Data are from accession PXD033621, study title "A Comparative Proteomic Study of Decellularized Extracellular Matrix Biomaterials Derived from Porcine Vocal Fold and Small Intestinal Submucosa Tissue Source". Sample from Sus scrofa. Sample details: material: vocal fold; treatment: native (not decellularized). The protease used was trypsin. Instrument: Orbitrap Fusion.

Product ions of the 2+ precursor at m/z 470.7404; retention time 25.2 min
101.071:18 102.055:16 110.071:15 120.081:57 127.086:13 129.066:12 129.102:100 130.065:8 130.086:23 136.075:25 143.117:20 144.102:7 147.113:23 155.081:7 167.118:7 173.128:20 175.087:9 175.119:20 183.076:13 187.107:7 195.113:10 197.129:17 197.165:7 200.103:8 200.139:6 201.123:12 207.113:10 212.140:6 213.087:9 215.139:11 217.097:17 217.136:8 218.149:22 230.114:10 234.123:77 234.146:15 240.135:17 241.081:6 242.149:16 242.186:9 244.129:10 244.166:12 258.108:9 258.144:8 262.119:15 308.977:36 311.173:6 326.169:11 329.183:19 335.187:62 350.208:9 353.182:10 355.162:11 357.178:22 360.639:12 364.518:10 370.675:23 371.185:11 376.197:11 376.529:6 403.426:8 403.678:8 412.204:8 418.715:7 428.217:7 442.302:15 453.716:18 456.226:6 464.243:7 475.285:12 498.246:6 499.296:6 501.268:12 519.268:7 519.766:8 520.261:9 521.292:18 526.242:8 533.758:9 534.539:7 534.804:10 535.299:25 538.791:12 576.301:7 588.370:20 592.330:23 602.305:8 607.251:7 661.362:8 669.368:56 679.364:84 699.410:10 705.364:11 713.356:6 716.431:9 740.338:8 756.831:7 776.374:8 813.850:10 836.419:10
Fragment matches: 120.081 immonium F | 129.102 y1-H2O | 130.086 y1-NH3 | 147.113 y1 | 234.123 a2 | 234.146 y2 | 262.119 b2 | 521.292 y5 | 592.330 y6 | 679.364 y7
Likeliest peptide: NFSASSISK - secure, 98%
Calculated mass: 939.4662 Da
Neutral mass: 939.466 Da
Order taken from the database: N1-F2, S5-I7